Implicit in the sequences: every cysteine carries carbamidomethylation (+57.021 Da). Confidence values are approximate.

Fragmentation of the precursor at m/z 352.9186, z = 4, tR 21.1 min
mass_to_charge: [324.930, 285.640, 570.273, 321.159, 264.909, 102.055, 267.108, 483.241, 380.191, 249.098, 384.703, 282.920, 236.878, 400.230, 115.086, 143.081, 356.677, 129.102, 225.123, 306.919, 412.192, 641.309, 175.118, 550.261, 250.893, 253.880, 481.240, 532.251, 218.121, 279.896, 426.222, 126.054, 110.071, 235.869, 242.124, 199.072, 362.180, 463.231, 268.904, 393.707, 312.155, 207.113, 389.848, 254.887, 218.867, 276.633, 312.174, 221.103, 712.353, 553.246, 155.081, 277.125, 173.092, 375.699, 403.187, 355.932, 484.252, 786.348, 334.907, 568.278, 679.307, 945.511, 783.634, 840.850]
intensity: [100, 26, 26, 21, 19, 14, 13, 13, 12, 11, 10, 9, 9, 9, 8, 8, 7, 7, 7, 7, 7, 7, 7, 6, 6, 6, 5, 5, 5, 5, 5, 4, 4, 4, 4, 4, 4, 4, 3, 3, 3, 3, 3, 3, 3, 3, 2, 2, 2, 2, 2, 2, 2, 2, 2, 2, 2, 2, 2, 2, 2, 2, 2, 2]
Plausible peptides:
1. EHLTSEAASGNHR, probability 99%
Modified residues: none
Formula: C56H89N21O22
Precursor mass error: -2.7 ppm
Backbone bonds with an ion: 10 of 12
Protein match: Uveal autoantigen with coiled-coil domains and ankyrin repeats (UACA, Q9BZF9)
Residues: 525-537
Precursor neutral mass: 1407.645 Da
Assigned peaks: a1 102.055; immonium H 110.071; int. AA-28 115.086; int. AA 143.081; y1 175.118; y4^2+ 242.124; b2-18 249.098; b2 267.108; y5-18^2+ 276.633; y5-17^2+ 277.125; y5^2+ 285.640; y6-18^2+ 312.155; y2 312.174; y6^2+ 321.159; y7^2+ 356.677; b3-18 362.180; b3 380.191; y3 426.222; b4-18 463.231; b4 481.240; y4 483.241; b5-18 550.261; y5-17 553.246; y5 570.273; y6 641.309; b6-18 679.307; y7 712.353

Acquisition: organism=Homo sapiens. The sample was digested using trypsin. These are HCD spectra.